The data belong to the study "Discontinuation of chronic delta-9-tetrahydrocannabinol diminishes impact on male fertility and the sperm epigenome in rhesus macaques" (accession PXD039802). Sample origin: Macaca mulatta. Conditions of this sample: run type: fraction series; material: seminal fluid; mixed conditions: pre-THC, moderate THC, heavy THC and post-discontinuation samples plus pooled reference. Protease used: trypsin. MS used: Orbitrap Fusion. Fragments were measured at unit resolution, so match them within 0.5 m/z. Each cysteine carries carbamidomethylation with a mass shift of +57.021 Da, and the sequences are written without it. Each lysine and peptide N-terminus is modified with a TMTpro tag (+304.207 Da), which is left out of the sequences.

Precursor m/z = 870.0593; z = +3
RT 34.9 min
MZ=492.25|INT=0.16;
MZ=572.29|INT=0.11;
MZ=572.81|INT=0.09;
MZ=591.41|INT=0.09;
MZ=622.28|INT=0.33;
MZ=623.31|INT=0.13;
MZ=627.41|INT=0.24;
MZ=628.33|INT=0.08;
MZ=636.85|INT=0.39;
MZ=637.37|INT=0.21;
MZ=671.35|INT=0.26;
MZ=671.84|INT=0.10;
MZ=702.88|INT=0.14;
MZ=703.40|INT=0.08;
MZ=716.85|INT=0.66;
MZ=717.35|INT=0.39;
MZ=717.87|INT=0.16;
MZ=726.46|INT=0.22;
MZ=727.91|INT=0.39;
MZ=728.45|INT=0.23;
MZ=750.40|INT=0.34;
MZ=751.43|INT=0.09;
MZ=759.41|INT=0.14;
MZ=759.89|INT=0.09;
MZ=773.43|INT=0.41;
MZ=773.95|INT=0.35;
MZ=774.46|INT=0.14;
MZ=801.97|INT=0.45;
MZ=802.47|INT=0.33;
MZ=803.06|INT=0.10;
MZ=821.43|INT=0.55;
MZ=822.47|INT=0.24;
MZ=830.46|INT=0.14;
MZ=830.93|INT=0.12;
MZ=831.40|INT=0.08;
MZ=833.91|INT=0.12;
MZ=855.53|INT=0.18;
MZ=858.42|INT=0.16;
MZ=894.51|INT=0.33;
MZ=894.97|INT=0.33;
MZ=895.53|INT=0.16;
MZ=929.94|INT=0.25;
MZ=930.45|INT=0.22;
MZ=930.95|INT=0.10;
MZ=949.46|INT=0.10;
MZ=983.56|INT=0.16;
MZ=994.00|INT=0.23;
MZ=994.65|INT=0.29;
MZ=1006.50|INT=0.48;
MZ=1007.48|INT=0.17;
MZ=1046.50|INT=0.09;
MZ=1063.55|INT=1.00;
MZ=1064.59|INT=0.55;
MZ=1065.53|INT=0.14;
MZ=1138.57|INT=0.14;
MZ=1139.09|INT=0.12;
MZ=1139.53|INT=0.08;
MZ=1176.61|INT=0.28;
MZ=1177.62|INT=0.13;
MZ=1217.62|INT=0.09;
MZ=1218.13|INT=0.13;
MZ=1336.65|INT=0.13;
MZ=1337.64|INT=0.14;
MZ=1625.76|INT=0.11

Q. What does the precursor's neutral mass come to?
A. 2607.156 Da. Working: subtract the proton mass 1.00728 from the m/z, then multiply by 3.

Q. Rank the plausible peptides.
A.
* QGHVEQCECLGGQAQCEGTR | near certain

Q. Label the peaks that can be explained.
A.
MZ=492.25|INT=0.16 [b6++];
MZ=572.29|INT=0.11 [b7++];
MZ=572.81|INT=0.09 [?];
MZ=591.41|INT=0.09 [?];
MZ=622.28|INT=0.33 [y5+];
MZ=623.31|INT=0.13 [y5+ iso1];
MZ=627.41|INT=0.24 [b3+];
MZ=628.33|INT=0.08 [b3+ iso1];
MZ=636.85|INT=0.39 [b8++];
MZ=637.37|INT=0.21 [?];
MZ=671.35|INT=0.26 [?];
MZ=671.84|INT=0.10 [?];
MZ=702.88|INT=0.14 [?];
MZ=703.40|INT=0.08 [?];
MZ=716.85|INT=0.66 [b9++];
MZ=717.35|INT=0.39 [?];
MZ=717.87|INT=0.16 [?];
MZ=726.46|INT=0.22 [b4+];
MZ=727.91|INT=0.39 [?];
MZ=728.45|INT=0.23 [?];
MZ=750.40|INT=0.34 [y6+];
MZ=751.43|INT=0.09 [y6+ iso1];
MZ=759.41|INT=0.14 [?];
MZ=759.89|INT=0.09 [?];
MZ=773.43|INT=0.41 [b10++];
MZ=773.95|INT=0.35 [?];
MZ=774.46|INT=0.14 [?];
MZ=801.97|INT=0.45 [b11++];
MZ=802.47|INT=0.33 [?];
MZ=803.06|INT=0.10 [?];
MZ=821.43|INT=0.55 [y7+];
MZ=822.47|INT=0.24 [y7+ iso1];
MZ=830.46|INT=0.14 [b12++];
MZ=830.93|INT=0.12 [?];
MZ=831.40|INT=0.08 [?];
MZ=833.91|INT=0.12 [?];
MZ=855.53|INT=0.18 [b5+];
MZ=858.42|INT=0.16 [?];
MZ=894.51|INT=0.33 [b13++];
MZ=894.97|INT=0.33 [?];
MZ=895.53|INT=0.16 [?];
MZ=929.94|INT=0.25 [b14++];
MZ=930.45|INT=0.22 [?];
MZ=930.95|INT=0.10 [?];
MZ=949.46|INT=0.10 [y8+];
MZ=983.56|INT=0.16 [b6+];
MZ=994.00|INT=0.23 [b15++];
MZ=994.65|INT=0.29 [?];
MZ=1006.50|INT=0.48 [y9+];
MZ=1007.48|INT=0.17 [y9+ iso1];
MZ=1046.50|INT=0.09 [y10-NH3+];
MZ=1063.55|INT=1.00 [y10+];
MZ=1064.59|INT=0.55 [y10+ iso1];
MZ=1065.53|INT=0.14 [?];
MZ=1138.57|INT=0.14 [b17++];
MZ=1139.09|INT=0.12 [?];
MZ=1139.53|INT=0.08 [?];
MZ=1176.61|INT=0.28 [y11+];
MZ=1177.62|INT=0.13 [y11+ iso1];
MZ=1217.62|INT=0.09 [b19++];
MZ=1218.13|INT=0.13 [?];
MZ=1336.65|INT=0.13 [y12+];
MZ=1337.64|INT=0.14 [?];
MZ=1625.76|INT=0.11 [y14+]

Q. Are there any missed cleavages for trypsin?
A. No.